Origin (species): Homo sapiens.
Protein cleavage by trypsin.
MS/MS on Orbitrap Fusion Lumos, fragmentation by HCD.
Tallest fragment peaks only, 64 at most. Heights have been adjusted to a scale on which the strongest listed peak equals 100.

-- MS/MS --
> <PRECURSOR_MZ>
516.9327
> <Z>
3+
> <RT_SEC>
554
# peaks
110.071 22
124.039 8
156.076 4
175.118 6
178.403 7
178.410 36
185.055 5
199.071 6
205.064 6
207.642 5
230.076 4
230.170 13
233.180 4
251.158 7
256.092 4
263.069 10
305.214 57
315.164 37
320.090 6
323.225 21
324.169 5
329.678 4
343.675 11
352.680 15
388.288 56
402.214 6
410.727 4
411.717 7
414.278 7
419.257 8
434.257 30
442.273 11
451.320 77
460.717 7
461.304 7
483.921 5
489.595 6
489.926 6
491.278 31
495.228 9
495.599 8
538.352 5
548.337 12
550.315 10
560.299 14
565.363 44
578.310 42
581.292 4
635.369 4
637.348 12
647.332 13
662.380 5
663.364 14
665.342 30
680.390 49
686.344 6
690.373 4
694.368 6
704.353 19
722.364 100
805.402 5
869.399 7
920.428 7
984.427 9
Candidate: [TMTpro]-EGSSGM[Oxidation]DNK[TMTpro], 99%
PTMs: a TMTpro tag on the N-terminus, oxidation on M6 and a TMTpro tag on K9
Molecular formula: C50[13C]14H107N13[15N]4O24S
Error: +1.0 ppm
Matched intensity: 62%
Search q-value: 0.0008
Order not shown by the fragments: none
Peak labels: int GM[Oxidation] (205.064); int DN (230.076); int M[Oxidation]D (263.069); whole tag (305.214); int GM[Oxidation]D (320.090); b1 (434.257); y1 (451.320); b2 (491.278); parent-64^3+ (495.599); y2-17 (548.337); a3 (550.315); b3-18 (560.299); y2 (565.363); b3 (578.310); a4 (637.348); b4-18 (647.332); y3-18 (662.380); y3-17 (663.364); b4 (665.342); y3 (680.390); a5 (694.368); b5-18 (704.353); b5 (722.364); b6-64 (805.402); b6 (869.399); b7-64 (920.428); b7 (984.427)